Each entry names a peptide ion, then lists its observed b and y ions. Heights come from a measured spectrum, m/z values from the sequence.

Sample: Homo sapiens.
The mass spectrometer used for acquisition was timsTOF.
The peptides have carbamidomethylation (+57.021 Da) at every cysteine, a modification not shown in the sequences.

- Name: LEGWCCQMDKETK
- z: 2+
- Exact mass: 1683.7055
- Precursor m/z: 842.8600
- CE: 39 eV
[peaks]
243.134=69.5 [b2]
248.160=42.2 [y2]
377.203=61.7 [y3]
505.298=45.3 [y4]
646.265=63.3 [b5]
751.365=100.0 [y6]
806.296=30.5 [b6]
879.424=55.5 [y7]
1039.455=60.9 [y8]
1442.586=78.1 [y11]
1538.607=48.4 [b12]

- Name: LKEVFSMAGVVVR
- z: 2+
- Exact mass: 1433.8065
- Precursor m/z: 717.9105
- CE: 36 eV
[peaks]
242.186=12.8 [b2]
274.187=16.7 [y2]
371.229=40.8 [b3]
373.256=23.2 [y3]
470.297=38.2 [b4]
472.324=24.5 [y4]
529.346=26.0 [y5]
600.383=28.8 [y6]
617.366=40.3 [b5]
704.398=28.2 [b6]
731.423=39.8 [y7]
818.455=57.5 [y8]
835.438=25.7 [b7]
906.475=20.8 [b8]
963.497=7.0 [b9]
965.524=100.0 [y9]
1062.565=15.0 [b10]
1064.592=28.3 [y10]
1161.634=7.3 [b11]
1193.635=70.2 [y11]
1260.702=8.8 [b12]

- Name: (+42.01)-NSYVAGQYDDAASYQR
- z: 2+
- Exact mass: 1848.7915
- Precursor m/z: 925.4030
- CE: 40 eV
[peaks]
407.156=48.7 [b3]
466.241=44.7 [y3]
506.225=100.0 [b4]
553.273=25.4 [y4]
577.262=34.0 [b5]
624.310=29.4 [y5]
695.347=45.2 [y6]
762.342=31.5 [b7]
810.374=18.8 [y7]
925.401=45.2 [y8]
925.405=41.6 [b8]
1040.432=33.0 [b9]
1088.464=16.2 [y9]
1216.523=48.7 [y10]
1226.496=75.6 [b11]
1273.544=54.3 [y11]
1297.533=34.0 [b12]
1344.582=61.4 [y12]
1443.650=31.5 [y13]

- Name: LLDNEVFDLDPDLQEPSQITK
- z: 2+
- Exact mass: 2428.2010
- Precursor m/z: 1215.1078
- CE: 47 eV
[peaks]
361.245=24.6 [y3]
456.245=63.4 [b4]
489.303=72.4 [y4]
576.335=43.3 [y5]
585.288=100.0 [b5]
673.388=64.2 [y6]
684.356=34.3 [b6]
802.430=33.6 [y7]
831.425=29.9 [b7]
930.489=43.3 [y8]
946.452=35.8 [b8]
1059.536=44.0 [b9]
1174.563=31.3 [b10]
1255.653=66.4 [y11]
1370.680=27.6 [y12]

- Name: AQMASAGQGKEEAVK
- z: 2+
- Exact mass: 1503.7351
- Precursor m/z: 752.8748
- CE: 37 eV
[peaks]
200.103=100.0 [b2]
331.143=86.0 [b3]
560.250=42.6 [b6]
703.398=32.6 [y6]
745.330=75.2 [b8]
1174.606=59.7 [y12]
1305.647=61.2 [y13]